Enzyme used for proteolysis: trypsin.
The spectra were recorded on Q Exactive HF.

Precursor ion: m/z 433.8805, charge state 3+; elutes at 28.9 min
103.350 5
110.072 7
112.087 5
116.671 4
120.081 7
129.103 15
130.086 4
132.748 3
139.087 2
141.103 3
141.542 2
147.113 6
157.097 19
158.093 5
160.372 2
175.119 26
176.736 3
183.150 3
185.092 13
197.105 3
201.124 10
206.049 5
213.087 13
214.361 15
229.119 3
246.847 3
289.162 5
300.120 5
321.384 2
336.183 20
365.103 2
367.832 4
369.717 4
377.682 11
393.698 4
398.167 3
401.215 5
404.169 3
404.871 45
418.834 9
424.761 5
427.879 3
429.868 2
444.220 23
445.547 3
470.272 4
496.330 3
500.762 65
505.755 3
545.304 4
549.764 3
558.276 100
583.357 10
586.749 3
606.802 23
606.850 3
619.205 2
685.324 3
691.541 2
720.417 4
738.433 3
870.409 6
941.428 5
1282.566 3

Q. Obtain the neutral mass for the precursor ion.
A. Applying (m/z − 1.00728) × 3 yields 1298.620 Da.

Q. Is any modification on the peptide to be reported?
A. Yes. To report: deamidation on N3 and oxidation on M10.

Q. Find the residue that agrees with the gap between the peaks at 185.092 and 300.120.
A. The gap amounts to 115.028; the matching residue is asparagine (N) with deamidation at residue mass 115.027.

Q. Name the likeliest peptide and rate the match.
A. {"SPN[+0.9840]IFFADIM[+15.9949]K": "high"}

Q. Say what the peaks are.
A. {"120.081": "immonium F", "129.103": "y1-H2O", "130.086": "y1-NH3", "147.113": "y1", "157.097": "a2", "185.092": "b2", "201.124": "internal-N[+0.9840]I-CO", "213.087": "internal-PN[+0.9840]", "229.119": "internal-N[+0.9840]I", "300.120": "b3", "404.871": "y10+++", "427.879": "prec-H2O+++", "444.220": "y7++", "500.762": "y8++", "549.764": "y9-NH3++", "558.276": "y9++", "606.802": "y10++", "870.409": "y7-NH3"}